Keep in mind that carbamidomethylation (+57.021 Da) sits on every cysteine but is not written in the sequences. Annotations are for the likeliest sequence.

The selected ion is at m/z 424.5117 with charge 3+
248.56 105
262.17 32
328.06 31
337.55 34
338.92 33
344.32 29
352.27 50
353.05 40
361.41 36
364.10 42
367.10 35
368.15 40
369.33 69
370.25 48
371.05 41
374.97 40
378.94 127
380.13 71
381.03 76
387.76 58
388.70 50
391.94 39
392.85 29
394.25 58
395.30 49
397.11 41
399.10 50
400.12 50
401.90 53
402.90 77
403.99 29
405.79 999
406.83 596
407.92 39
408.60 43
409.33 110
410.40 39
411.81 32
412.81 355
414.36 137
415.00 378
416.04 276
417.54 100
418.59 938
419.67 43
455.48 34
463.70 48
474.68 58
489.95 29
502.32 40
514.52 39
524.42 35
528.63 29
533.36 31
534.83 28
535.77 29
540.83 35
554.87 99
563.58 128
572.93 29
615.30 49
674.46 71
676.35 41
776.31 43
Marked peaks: b7-H3PO4 2+ 378.94 | prec-H2O 3+ 418.59
Peptide: IIES(ph)PPHRY(ph)
Reliability: good
Mods: phosphorylation on S4 and phosphorylation on Y9
Monoisotopic mass: 1270.5149 Da
Precursor mass error: -1.2 ppm
Intensity explained: 16%

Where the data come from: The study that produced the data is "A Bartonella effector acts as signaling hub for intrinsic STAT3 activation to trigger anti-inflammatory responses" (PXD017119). Biological source: Mus musculus. Recorded for this sample: strain: JAWS II; extract: TiO2 phosphopeptide enrichment. What were the spectra measured on? LTQ Orbitrap Elite. Fragment masses are of low resolution, good to about 0.5 m/z.